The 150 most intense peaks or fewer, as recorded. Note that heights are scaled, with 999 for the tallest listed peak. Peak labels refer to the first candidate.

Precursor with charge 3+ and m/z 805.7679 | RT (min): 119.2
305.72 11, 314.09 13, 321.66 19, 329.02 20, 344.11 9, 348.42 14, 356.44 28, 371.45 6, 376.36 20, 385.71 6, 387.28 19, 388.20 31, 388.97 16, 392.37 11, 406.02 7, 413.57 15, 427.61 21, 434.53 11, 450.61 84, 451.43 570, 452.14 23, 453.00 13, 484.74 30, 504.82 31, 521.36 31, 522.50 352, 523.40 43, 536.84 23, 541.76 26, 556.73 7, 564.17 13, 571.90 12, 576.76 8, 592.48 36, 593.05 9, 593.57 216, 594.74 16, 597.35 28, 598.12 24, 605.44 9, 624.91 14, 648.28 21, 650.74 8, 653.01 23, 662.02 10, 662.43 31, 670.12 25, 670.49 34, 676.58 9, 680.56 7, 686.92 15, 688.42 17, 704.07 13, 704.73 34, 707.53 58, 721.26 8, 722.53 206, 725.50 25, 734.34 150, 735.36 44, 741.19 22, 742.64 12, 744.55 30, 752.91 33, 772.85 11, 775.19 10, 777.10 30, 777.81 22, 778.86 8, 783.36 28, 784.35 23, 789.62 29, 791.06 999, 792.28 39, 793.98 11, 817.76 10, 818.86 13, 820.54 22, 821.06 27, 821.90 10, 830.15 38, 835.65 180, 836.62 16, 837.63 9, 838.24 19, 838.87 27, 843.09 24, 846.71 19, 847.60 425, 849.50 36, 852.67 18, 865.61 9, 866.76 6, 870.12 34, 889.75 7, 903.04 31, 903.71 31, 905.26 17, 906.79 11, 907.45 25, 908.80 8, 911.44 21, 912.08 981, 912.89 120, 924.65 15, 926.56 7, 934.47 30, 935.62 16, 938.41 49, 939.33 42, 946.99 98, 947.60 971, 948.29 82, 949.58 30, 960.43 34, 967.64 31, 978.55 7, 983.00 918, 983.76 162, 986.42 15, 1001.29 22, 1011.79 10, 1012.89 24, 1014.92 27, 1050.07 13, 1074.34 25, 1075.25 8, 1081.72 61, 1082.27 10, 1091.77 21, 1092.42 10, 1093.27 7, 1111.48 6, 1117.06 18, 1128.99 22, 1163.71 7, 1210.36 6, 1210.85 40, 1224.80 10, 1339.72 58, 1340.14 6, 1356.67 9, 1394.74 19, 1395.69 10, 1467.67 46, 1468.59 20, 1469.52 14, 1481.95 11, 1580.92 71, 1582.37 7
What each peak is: 451.43 is y1 +K[TMTpro], 522.50 is y2 +A, 593.57 is y3 +A, 722.53 is y4 +E, 835.65 is y5 +L, 376.36 is b1 +[TMTpro]-A, 707.53 is b4 +DES, 820.54 is b5 +L, 1081.72 is b7 +NF, 1210.85 is b8 +E, 1339.72 is b9 +E, 670.49 is b9++, 734.34 is b10++ +Q, 1580.92 is b11 +I, 791.06 is b11++, 847.60 is b12++ +L, 912.08 is b13++ +E, 947.60 is b14++ +A, 983.00 is b15++ +A, 725.50 is b10-H2O++, 592.48 is a3, 523.40 is y2 iso1, 594.74 is y3 iso1, 836.62 is y5 iso1
Call: [TMTpro]-ADESLNFEEQILEAAK[TMTpro], probability 99%
Modifications: a TMTpro tag on the N-terminus and a TMTpro tag on K16 | Theoretical neutral mass: 2414.2826 Da | Mass error: -0.3 ppm | Cleavages seen: 12 of 15 | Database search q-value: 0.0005 | Cleavage: one end was not made by the enzyme | Order not fixed by the main ion series: D2-S4, N6-F7

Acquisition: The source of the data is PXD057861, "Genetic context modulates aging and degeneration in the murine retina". This sample is of Mus musculus origin. Proteins were digested with trypsin. Data were collected with CID fragmentation on Orbitrap Eclipse. The fragment scans are low resolution (about ±0.5 m/z).